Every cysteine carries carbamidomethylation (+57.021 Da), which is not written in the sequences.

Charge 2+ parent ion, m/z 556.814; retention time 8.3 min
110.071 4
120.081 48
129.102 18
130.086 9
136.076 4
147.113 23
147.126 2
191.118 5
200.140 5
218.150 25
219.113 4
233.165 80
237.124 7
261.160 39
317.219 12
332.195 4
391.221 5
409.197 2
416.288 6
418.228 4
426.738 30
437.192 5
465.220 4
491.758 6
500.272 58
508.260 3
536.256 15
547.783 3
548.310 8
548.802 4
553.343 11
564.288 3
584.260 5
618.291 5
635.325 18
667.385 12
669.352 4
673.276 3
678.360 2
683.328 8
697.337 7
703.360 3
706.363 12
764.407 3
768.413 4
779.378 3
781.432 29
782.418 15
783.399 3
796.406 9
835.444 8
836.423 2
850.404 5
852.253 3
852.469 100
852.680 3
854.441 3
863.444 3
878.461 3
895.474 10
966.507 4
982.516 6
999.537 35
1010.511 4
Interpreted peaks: 110.071 (imm(H)) | 120.081 (imm(F)) | 129.102 (y1-H2O) | 130.086 (y1-NH3) | 147.113 (y1) | 191.118 (FA-CO internal) | 200.140 (y2-H2O) | 218.150 (y2) | 219.113 (FA internal) | 233.165 (a2) | 261.160 (b2) | 317.219 (y3) | 332.195 (b3) | 391.221 (y7++) | 416.288 (y4) | 418.228 (y8-NH3++) | 426.738 (y8++) | 437.192 (ANNH internal) | 465.220 (NNHV internal) | 491.758 (y9-NH3++) | 500.272 (y9++) | 548.310 (p-NH3++) | 553.343 (y5) | 667.385 (y6) | 697.337 (b6) | 764.407 (y7-NH3) | 768.413 (a7) | 779.378 (b7-NH3) | 781.432 (y7) | 796.406 (b7) | 835.444 (y8-NH3) | 852.469 (y8) | 878.461 (b8-NH3) | 895.474 (b8) | 966.507 (b9) | 982.516 (y9-NH3) | 999.537 (y9)
Call: IFANNHVVAK
Match confidence: secure
Competing matches: n/a
Mods: none | Elemental formula: C51H81N15O13 | Calculated mass: 1111.6138 Da | Bond coverage: 9 of 9 | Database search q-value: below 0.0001 | Neutral mass: 1111.613 Da | Order taken from the database: none

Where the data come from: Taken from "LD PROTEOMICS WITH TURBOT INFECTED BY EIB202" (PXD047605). Organism: Scophthalmus maximus. Turbot were injected intraperitoneally with PBS, live Edwardsiella piscicida EIB202, or inactivated EIB202 to test how immune stimulation changes the liver lipid droplet proteome. Liver lipid droplets were isolated 48 hours after injection and analysed by label-free quantitative proteomics. The proteins underwent trypsin digestion. Instrument = Q Exactive HF; fragmentation = HCD.